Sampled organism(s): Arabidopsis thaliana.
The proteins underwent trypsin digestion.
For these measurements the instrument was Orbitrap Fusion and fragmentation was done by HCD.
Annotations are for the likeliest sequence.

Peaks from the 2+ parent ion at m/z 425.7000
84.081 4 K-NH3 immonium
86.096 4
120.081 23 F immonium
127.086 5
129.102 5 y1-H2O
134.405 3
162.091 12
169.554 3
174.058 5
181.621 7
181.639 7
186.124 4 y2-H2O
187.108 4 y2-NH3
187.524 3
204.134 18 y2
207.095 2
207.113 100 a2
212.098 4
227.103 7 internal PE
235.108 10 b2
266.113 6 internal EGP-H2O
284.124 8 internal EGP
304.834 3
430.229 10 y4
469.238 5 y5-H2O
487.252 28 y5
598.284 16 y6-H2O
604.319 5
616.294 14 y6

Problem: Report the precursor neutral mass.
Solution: From (m/z − 1.00728) × 2 we get 849.385 Da.

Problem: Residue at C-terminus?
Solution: Lysine (K).

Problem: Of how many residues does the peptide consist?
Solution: Residues: 8.

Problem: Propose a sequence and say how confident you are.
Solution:
1. SFEGPEGK (prob. 0.99)

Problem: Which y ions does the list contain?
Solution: y2, y4, y5 and y6.

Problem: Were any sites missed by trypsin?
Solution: None present.

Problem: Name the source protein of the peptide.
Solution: Probable phosphoglucomutase, cytoplasmic 1 (At1g23190, O49299), residues 181 to 188; number of other genes with the same peptide: 8.